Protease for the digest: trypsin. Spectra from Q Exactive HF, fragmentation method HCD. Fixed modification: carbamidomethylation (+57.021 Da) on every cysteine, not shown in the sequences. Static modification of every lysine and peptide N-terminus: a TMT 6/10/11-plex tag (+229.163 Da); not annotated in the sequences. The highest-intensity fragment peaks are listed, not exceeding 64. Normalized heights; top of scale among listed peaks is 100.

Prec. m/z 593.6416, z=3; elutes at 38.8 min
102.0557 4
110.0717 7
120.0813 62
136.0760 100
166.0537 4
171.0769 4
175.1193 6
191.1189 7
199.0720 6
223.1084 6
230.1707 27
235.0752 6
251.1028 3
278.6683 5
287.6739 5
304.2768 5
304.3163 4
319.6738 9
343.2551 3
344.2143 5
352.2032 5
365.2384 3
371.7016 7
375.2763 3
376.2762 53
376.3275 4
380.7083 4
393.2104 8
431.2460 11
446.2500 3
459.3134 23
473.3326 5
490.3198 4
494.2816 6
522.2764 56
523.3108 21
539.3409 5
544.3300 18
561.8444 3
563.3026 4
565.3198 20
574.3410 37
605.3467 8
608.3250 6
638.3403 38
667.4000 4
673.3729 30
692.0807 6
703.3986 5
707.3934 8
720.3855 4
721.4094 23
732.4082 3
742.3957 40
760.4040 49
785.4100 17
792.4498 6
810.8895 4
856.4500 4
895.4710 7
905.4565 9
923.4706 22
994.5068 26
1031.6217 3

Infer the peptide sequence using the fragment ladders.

Since the precursor at m/z 593.6416 has charge 3+, its neutral mass is 1777.903 Da.

The y ladder begins at 19.018 (water plus a proton) and is read from the C-terminus:
y1 376.2762: +357.2584 = K(+229.16)
y2 523.3108: +147.0346 = M(+15.99)
y3 638.3403: +115.0295 = tentatively D
y4 785.4100: +147.0697 = F
y5 856.4500: +71.0400 = A
From the final y ion to the whole peptide (MH+): 922.46 = an unread stretch

b ladder as read from the N-terminus, with a proton (1.007) as the base:
b1 344.2143: +343.2070 = N with the terminal +229.16
b2 431.2460: +87.0317 = S
b3 544.3300: +113.0840 = L/I
b4 673.3729: +129.0429 = E
b5 760.4040: +87.0311 = S
b6 923.4706: +163.0666 = Y
b7 994.5068: +71.0362 = A

Reading, N- to C-terminus: NSLESYAF(115.0295 Da)M[Oxidation]K (unresolved stretches are given as masses). L is written for L/I.

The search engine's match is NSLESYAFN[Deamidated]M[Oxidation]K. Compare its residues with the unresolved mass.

- N[Deamidated]: calculated 115.027, observed 115.0295
Total: 1777.896 Da calculated, 1777.903 Da from the precursor.

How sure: confident
Fragment assignments: 102.0557 is imm E | 120.0813 is imm F | 136.0760 is imm Y | 223.1084 is internal-SY-CO | 230.1707 is intact tag | 251.1028 is internal-SY | 287.6739 is y3-CH4SO 2+ | 319.6738 is y3 2+ | 344.2143 is b1 | 376.2762 is y1 | 393.2104 is y4 2+ | 431.2460 is b2 | 459.3134 is y2-CH4SO | 523.3108 is y2 | 544.3300 is b3 | 574.3410 is y3-CH4SO | 638.3403 is y3 | 673.3729 is b4 | 721.4094 is y4-CH4SO | 732.4082 is a5 | 742.3957 is b5-H2O | 760.4040 is b5 | 785.4100 is y4 | 792.4498 is y5-CH4SO | 856.4500 is y5 | 895.4710 is a6 | 905.4565 is b6-H2O | 923.4706 is b6 | 994.5068 is b7